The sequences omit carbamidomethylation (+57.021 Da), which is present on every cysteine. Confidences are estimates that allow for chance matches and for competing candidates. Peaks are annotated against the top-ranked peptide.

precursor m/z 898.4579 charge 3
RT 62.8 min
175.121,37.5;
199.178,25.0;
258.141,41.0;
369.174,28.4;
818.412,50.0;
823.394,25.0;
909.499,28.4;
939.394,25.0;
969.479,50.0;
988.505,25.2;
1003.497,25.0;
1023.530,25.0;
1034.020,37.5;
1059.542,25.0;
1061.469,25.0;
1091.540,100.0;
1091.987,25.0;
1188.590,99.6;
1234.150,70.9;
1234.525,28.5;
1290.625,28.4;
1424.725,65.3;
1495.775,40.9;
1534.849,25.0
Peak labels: 1091.540 [y20^2]; 1188.590 [y11]; 1424.725 [y13]; 818.412 [y7]; 969.479 [y18^2]; 1495.775 [y14]; 175.121 [y1]; 1034.020 [y19^2]; 1290.625 [y23^2]; 988.505 [y9]; 199.178 [a2]; 1059.542 [y10]
First choice: ILWVDENNLTAHVEAGITGQDLER
Estimated probability: 0.90
Theoretical neutral mass: 2692.3457 Da; Explained intensity: 61%; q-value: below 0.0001; Protein's organism: Mus musculus; Precursor neutral mass: 2692.352 Da; Residues whose order the peaks leave open: L2-V4, N7-T10, H12-V13, G16-I17, T18-E23

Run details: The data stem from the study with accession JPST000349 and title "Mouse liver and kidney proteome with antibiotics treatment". Taxon: Mus musculus. The digestion used trypsin. Acquisition was done on TripleTOF 5600.